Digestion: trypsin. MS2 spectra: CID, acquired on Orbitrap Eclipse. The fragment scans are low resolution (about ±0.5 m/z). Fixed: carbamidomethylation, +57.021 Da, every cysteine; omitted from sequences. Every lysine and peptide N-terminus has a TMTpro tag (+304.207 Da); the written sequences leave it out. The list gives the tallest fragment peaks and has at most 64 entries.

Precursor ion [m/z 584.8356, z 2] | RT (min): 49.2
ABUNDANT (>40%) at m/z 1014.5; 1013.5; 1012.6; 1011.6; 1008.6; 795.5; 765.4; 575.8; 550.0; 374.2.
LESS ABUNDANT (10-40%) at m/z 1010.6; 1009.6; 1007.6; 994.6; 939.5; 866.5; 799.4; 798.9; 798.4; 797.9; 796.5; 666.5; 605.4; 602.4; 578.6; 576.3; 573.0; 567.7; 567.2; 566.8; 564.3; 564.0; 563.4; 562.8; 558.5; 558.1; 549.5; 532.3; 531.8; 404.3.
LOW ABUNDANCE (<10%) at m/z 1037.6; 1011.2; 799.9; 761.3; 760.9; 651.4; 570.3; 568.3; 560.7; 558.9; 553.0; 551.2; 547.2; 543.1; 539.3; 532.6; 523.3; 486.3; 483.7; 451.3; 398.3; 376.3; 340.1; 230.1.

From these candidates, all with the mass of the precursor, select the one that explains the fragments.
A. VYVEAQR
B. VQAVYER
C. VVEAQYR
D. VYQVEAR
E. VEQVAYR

A. Matched b and y ion counts: 9 for A, 4 for B, 4 for C, 5 for D and 4 for E.

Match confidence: 0.99
Interpreted peaks: 374.2 is y3, 602.4 is y5, 765.4 is y6, 404.3 is b1, 567.2 is b2, 666.5 is b3, 795.5 is b4, 866.5 is b5, 994.6 is b6, 486.3 is y4-NH3, 376.3 is a1, 539.3 is a2, 575.8 is parent-H2O²⁺, 796.5 is b4 13C